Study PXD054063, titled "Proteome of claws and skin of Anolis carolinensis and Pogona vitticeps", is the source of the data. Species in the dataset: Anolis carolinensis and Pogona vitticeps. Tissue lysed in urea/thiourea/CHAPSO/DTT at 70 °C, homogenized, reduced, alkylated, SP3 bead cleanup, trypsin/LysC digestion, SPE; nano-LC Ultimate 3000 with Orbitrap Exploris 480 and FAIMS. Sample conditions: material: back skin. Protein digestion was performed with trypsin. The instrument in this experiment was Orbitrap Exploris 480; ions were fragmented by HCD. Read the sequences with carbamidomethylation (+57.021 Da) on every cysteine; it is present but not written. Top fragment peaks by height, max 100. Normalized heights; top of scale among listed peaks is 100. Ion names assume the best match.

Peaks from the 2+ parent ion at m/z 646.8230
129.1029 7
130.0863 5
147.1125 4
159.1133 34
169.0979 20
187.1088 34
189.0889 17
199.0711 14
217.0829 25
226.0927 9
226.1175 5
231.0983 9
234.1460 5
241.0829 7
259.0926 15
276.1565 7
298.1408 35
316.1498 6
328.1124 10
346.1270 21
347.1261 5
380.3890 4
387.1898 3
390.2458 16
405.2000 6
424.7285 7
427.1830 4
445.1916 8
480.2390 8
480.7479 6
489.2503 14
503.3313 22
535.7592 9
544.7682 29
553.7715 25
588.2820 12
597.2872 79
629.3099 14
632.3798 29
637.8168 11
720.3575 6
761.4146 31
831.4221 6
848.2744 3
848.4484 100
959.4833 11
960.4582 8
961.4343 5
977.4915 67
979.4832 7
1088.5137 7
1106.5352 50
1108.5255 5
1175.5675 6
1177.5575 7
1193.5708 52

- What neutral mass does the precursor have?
  The neutral mass is 1291.631 Da, from (m/z − 1.00728) × 2.

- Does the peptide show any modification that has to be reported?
  No modification to report.

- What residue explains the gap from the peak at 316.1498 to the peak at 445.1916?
  gap=129.0418; residue=glutamate (E); residue mass=129.0426

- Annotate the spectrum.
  [(129.1029, "y1-18"), (130.0863, "y1-17"), (147.1125, "y1"), (159.1133, "a2"), (169.0979, "b2-18"), (187.1088, "b2"), (189.0889, "int. SE-28"), (199.0711, "int. SE-18"), (217.0829, "int. SE"), (231.0983, "int. EE-28"), (234.1460, "y2"), (241.0829, "int. EE-18"), (259.0926, "int. EE"), (298.1408, "b3-18"), (316.1498, "b3"), (328.1124, "int. SEE-18"), (346.1270, "int. SEE"), (390.2458, "y3"), (424.7285, "y7(2+)"), (427.1830, "b4-18"), (445.1916, "b4"), (480.2390, "y8-18(2+)"), (489.2503, "y8(2+)"), (503.3313, "y4"), (544.7682, "y9-18(2+)"), (553.7715, "y9(2+)"), (588.2820, "y10-18(2+)"), (597.2872, "y10(2+)"), (632.3798, "y5"), (637.8168, "precursor-18(2+)"), (761.4146, "y6"), (831.4221, "y7-17"), (848.4484, "y7"), (959.4833, "y8-18"), (960.4582, "y8-17"), (977.4915, "y8"), (1088.5137, "y9-18"), (1106.5352, "y9"), (1175.5675, "y10-18"), (1193.5708, "y10")]

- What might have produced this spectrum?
    VSEESEELRSK (confident, 99%)